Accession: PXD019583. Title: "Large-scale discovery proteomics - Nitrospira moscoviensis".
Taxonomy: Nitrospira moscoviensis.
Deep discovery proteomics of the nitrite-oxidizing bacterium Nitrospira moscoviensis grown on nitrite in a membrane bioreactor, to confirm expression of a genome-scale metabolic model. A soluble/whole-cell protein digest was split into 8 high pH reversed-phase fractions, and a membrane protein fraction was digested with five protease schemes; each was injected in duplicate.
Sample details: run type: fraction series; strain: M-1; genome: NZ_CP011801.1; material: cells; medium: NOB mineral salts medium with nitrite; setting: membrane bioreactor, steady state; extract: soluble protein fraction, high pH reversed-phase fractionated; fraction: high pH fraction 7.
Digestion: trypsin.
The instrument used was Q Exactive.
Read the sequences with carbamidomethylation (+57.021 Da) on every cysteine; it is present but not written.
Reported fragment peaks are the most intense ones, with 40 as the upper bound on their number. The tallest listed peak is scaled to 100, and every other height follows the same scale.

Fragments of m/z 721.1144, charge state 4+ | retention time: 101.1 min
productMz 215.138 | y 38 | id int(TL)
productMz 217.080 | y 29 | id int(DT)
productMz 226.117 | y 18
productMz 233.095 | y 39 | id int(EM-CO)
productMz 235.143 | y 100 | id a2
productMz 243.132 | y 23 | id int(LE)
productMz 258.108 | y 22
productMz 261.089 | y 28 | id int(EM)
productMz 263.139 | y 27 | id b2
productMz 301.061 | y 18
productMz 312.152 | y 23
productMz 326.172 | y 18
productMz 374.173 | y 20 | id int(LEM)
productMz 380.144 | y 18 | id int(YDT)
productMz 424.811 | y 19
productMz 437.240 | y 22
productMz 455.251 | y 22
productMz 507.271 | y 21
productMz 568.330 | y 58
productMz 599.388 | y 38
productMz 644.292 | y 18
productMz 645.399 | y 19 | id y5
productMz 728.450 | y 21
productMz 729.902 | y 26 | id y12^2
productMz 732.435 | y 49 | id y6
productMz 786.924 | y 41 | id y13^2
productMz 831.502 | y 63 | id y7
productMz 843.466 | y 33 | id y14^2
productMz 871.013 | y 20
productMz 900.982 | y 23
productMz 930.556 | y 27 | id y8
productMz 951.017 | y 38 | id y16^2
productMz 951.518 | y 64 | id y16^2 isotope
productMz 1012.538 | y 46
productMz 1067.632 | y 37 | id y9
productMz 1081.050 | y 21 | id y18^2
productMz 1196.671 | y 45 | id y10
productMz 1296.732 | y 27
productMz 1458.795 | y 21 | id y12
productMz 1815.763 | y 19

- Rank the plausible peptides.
  VYDTLEMETNLNYVEHVVSQTLKR 0.99